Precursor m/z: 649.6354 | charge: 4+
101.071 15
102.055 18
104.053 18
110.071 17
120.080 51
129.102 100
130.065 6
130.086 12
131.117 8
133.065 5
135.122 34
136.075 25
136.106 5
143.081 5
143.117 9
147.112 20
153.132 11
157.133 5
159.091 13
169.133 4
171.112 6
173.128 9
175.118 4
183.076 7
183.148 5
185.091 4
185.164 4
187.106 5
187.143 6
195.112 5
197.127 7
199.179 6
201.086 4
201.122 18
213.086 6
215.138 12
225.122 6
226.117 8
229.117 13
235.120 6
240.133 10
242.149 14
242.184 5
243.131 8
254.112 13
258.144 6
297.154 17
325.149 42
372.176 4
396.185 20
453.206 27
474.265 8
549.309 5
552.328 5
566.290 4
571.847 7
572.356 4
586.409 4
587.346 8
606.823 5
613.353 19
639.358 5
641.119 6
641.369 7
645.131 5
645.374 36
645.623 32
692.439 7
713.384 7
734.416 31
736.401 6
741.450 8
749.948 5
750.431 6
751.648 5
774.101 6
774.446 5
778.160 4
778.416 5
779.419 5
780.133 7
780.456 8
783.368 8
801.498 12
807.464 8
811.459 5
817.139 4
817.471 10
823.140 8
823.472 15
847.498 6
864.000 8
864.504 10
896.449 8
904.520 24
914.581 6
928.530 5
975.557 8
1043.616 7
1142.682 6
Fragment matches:
ion	m/z
y1-H2O	129.102
precursor-NH3++++	645.374
precursor-NH3++++ M+1	645.623
y1	147.112
b5	613.353
immonium E	102.055
y2-NH3	201.122
immonium Q	101.071
y21+++ M+1	823.472
y1-NH3	130.086
y7	801.498
y15++ M+1	864.504
b21+++ M+1	817.471
b2-H2O	240.133
y14++	807.464
y15++	864.000
y21+++	823.140
b6	741.450
y12++	692.439
y9	1043.616
y20+++	780.133
y10++	571.847
b2	258.144
y8	914.581
y10	1142.682
precursor-H2O++++	645.131
b9++	549.309
b10++	606.823
y13++	749.948
b3-H2O++	185.091
y5	586.409
int EEL	372.176
b21+++	817.139
Possible sequences:
1. KEELLKQLDDLKVELSQLRVAK, 99%
PTMs: none; Chemical formula: C115H203N31O36; Calculated mass: 2594.5007 Da; Backbone bonds with an ion: 14 of 21; Protein's organism: Homo sapiens

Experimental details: Taxonomy: Homo sapiens. Protease: trypsin. How were the ions fragmented? By HCD.